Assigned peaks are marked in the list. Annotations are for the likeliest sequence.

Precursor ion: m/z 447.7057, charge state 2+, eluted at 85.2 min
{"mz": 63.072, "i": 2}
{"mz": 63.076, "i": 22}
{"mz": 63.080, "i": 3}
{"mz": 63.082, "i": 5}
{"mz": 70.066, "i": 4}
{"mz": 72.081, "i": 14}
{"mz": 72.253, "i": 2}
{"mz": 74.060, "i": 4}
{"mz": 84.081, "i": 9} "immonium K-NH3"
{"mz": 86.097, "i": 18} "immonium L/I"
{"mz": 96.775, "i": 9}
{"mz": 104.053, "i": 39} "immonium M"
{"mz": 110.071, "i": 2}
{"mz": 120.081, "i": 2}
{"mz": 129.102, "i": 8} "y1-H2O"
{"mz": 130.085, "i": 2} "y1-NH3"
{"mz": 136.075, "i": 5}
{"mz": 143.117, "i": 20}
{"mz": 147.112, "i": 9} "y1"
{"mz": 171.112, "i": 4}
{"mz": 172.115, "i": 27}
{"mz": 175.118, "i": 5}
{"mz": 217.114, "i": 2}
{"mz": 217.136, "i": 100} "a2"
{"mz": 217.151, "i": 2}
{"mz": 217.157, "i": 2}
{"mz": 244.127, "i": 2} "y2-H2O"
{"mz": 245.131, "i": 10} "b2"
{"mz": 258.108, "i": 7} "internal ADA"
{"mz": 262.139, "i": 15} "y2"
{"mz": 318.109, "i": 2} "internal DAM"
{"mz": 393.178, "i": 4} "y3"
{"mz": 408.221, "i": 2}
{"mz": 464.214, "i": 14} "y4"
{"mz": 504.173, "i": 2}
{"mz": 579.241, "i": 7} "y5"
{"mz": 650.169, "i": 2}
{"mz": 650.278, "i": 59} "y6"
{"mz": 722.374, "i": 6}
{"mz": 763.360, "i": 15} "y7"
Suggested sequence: MIADAMDK (confidence 99%)
Elemental formula: C36H63N9O13S2
Mass error: -2.0 ppm
Matched intensity: 69%
Precursor neutral mass: 893.397 Da

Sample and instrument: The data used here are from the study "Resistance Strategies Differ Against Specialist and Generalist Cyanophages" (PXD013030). Sample conditions: organism: Synechococcus; treatment: cyanophage infection. Peptides were generated by digestion with trypsin. Run on Q Exactive, fragmented with HCD.